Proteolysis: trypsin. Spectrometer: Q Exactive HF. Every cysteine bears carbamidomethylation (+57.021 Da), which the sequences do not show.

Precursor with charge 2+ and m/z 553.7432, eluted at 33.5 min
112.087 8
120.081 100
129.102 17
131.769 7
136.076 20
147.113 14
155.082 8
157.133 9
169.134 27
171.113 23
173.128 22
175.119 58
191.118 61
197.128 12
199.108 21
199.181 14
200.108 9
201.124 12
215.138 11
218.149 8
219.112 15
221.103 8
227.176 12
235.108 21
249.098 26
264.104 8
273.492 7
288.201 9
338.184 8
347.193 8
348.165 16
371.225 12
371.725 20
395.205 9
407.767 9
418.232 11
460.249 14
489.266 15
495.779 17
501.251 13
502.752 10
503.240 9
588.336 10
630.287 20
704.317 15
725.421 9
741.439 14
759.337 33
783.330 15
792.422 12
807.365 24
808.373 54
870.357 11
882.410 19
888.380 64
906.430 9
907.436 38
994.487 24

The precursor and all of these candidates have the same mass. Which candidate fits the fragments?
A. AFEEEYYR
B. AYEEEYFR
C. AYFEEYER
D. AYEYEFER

Answer: A
How many b and y ions match? 7 for A, 2 for B, 2 for C and 2 for D.

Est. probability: 0.99
Annotated peaks:
m/z 112.087: immonium R-NH3
m/z 120.081: immonium F
m/z 136.076: immonium Y
m/z 175.119: y1+
m/z 191.118: a2+
m/z 219.112: b2+
m/z 338.184: y2+
m/z 501.251: y3+
m/z 630.287: y4+
m/z 759.337: y5+
m/z 870.357: y6-H2O+
m/z 888.380: y6+